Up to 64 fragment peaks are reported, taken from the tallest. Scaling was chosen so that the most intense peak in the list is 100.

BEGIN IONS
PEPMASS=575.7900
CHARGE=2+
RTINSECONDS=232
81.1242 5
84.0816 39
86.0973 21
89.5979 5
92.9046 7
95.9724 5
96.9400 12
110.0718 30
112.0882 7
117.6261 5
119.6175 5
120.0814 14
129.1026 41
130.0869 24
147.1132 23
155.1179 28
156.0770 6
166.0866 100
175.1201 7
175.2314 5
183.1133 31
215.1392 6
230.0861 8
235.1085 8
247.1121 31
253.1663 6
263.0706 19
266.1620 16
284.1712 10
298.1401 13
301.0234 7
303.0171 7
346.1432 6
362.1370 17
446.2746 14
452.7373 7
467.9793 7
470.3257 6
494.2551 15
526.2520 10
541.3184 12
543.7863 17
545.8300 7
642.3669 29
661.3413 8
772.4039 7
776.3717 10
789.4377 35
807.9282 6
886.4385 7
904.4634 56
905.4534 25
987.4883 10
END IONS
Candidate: VM[Oxidation]DFTTRHK - 0.99
PTMs: oxidation on M2; Molecular formula: C49H79N15O15S; Matched intensity: 56%
Annotation:
  904.4634 y7
  129.1026 y1-H2O
  84.0816 imm. K-NH3
  789.4377 y6
  183.1133 b2-CH4SO
  247.1121 b2
  110.0718 imm. H
  642.3669 y5
  130.0869 y1-NH3
  147.1132 y1
  543.7863 p-CH4SO 2+
  362.1370 b3
  266.1620 y2-H2O
  494.2551 y8-CH4SO 2+
  120.0814 imm. F
  298.1401 b3-CH4SO
  541.3184 y4
  526.2520 y8 2+
  284.1712 y2
  112.0882 imm. R-NH3
  772.4039 y6-NH3
  452.7373 y7 2+

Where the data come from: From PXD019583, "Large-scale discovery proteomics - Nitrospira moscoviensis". The sample was obtained from Nitrospira moscoviensis. The sample: strain: M-1; genome: NZ_CP011801.1; material: cells; medium: NOB mineral salts medium with nitrite; setting: membrane bioreactor, steady state; extract: membrane protein fraction (DDM solubilised). Protein cleavage by trypsin. Which instrument? Q Exactive.